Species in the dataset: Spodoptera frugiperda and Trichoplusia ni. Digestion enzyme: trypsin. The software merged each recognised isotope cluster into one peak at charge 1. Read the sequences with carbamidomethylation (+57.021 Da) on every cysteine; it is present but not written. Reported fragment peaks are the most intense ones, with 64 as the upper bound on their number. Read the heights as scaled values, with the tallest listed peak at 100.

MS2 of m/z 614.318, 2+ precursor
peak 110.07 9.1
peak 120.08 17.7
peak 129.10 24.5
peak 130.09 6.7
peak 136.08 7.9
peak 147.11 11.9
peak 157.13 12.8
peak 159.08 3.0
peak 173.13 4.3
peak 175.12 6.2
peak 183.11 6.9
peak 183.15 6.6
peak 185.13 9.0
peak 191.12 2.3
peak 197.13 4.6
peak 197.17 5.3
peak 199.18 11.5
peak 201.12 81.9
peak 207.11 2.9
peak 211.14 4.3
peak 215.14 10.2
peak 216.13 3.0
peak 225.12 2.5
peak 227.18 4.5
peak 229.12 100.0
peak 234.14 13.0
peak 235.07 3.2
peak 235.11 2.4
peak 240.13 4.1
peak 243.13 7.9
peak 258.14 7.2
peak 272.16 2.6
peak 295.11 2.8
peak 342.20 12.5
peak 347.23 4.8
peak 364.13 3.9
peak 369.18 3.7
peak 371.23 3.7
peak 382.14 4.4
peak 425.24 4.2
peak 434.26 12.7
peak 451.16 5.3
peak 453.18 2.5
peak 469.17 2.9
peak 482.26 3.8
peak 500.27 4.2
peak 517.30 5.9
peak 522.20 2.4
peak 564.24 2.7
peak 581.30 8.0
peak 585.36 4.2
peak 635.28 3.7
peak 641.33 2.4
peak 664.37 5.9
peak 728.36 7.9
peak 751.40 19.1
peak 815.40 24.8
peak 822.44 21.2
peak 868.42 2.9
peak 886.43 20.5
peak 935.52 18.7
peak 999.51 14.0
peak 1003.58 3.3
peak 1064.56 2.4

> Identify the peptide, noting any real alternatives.
1. VELASFM[+15.9949]SISK | secure, 99%

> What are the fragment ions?
229.12 b_2, 201.12 a_2, 815.40 y_7, 129.10 y_1-H2O, 822.44 y_8-CH4SO, 886.43 y_8, 751.40 y_7-CH4SO, 935.52 y_9-CH4SO, 120.08 imm(F), 999.51 y_9, 234.14 y_2, 157.13 int. LA-CO, 434.26 y_4, 342.20 b_3, 147.11 y_1, 215.14 int. EL-CO, 185.13 int. LA, 581.30 y_5, 728.36 y_6, 243.13 int. EL, 130.09 y_1-NH3, 664.37 y_6-CH4SO, 517.30 y_5-CH4SO, 347.23 y_3, 382.14 int. SFM[+15.9949], 500.27 b_5, 364.13 int. SFM[+15.9949]-H2O, 482.26 b_5-H2O, 235.07 int. M[+15.9949]S, 159.08 int. AS, 216.13 y_2-H2O, 469.17 int. SFM[+15.9949]S, 868.42 y_8-H2O, 207.11 int. SF-CO, 295.11 int. FM[+15.9949], 272.16 int. LAS, 453.18 int. ASFM[+15.9949], 225.12 int. EL-H2O, 1064.56 y_10-CH4SO, 235.11 int. SF